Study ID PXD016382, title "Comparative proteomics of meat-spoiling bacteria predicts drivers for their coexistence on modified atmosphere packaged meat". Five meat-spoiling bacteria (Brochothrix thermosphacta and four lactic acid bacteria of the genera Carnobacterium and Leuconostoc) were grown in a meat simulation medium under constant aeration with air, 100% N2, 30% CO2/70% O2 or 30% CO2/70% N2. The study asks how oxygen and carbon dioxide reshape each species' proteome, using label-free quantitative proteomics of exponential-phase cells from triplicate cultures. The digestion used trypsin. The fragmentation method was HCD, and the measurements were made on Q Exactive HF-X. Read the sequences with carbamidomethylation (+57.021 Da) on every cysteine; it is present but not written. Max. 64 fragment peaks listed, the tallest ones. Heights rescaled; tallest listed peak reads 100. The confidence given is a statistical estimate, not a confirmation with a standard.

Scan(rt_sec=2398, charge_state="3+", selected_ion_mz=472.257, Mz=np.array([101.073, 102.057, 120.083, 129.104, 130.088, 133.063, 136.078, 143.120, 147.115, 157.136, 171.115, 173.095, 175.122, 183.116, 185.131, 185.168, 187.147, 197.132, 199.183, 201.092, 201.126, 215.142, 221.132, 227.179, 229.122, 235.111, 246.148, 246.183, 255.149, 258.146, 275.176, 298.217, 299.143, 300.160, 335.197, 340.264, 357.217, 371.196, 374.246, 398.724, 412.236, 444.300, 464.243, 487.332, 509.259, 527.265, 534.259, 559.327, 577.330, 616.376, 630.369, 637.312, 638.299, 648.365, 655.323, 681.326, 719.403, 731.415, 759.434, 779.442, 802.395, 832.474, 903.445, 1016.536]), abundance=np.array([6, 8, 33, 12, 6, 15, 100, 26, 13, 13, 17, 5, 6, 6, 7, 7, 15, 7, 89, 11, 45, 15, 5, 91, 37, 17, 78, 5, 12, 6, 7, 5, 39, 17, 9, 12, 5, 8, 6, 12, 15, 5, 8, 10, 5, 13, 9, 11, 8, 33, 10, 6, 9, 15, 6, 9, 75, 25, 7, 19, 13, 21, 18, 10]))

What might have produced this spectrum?
* VEAVLTFQN[Deamidated]HQK: secure, 99%

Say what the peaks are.
101.073 [Imm-Q] | 102.057 [Imm-E] | 120.083 [Imm-F] | 129.104 [y1-H2O] | 130.088 [y1-NH3] | 147.115 [y1] | 201.126 [a2] | 229.122 [b2] | 258.146 [y2-NH3] | 275.176 [y2] | 300.160 [b3] | 412.236 [y3] | 527.265 [y4] | 638.299 [y5-NH3] | 655.323 [y5] | 802.395 [y6] | 903.445 [y7] | 1016.536 [y8]

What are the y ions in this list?
y1, y2, y3, y4, y5, y6, y7 and y8.

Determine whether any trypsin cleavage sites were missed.
No, none.

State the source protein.
DNA-binding response regulator (BTBSAS_60094, A0A1D2KG87, Brochothrix thermosphacta), residues 194 to 205.